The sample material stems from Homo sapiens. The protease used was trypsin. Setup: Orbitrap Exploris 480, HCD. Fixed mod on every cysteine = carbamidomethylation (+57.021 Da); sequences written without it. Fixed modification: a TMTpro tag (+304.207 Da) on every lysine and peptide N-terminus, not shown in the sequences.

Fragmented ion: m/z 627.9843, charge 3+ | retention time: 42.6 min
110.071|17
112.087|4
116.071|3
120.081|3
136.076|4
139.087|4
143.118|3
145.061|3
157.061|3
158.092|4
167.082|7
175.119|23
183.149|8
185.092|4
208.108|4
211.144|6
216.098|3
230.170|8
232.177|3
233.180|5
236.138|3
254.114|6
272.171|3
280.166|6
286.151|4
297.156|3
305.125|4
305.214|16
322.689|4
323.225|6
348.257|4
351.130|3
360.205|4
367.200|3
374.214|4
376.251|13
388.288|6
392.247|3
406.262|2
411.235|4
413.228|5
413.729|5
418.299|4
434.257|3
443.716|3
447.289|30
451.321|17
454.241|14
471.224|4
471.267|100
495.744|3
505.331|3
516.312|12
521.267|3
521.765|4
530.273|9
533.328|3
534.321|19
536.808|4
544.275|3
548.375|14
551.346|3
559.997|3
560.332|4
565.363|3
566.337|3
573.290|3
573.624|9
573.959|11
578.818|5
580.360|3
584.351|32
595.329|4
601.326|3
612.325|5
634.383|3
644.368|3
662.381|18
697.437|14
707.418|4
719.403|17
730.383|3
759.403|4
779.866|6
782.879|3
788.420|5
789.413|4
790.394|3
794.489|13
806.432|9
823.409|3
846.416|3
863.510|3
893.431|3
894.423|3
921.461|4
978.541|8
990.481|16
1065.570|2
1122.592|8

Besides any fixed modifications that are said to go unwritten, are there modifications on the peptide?
Yes, report phosphorylation on S8.

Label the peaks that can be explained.
175.12 → y1 +R
374.21 → y3 +AQ
471.27 → y4 +P
236.14 → y4^2
584.35 → y5 +L
697.44 → y6 +L
794.49 → y7 +P
376.25 → b1 +A
447.29 → b2 +A
534.32 → b3 +S
662.38 → b4 +Q
719.40 → b5 +G
806.43 → b6 +S
921.46 → b7 +D
158.09 → y1-NH3
286.15 → y2-NH3
454.24 → y4-NH3
863.51 → y8-H3PO4
978.54 → y9-H3PO4
1065.57 → y10-H3PO4
1122.59 → y11-H3PO4
516.31 → b3-H2O
644.37 → b4-H2O
788.42 → b6-H2O
789.41 → b6-NH3
990.48 → b8-H3PO4
348.26 → a1
634.38 → a4
595.33 → p-H3PO4^3
145.06 → internal GS
183.15 → internal PL-CO
211.14 → internal PL
216.10 → internal SQ
297.16 → internal PAQ
112.09 → imm R-NH3
305.21 → tag ion

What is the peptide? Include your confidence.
{"AASQGSDS[Phospho]PLLPAQR": "firm, 99%"}

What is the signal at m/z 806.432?
Peak m/z 806.432 -> b6: the first 6 residues (AASQGS), charge 1+.

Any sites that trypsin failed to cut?
Count: 0.

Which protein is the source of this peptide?
SH3 and PX domain-containing protein 2A (SH3PXD2A, Q5TCZ1), residues 1036 to 1050.

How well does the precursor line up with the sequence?
theoretical_mz=627.9845; error=-0.4 ppm.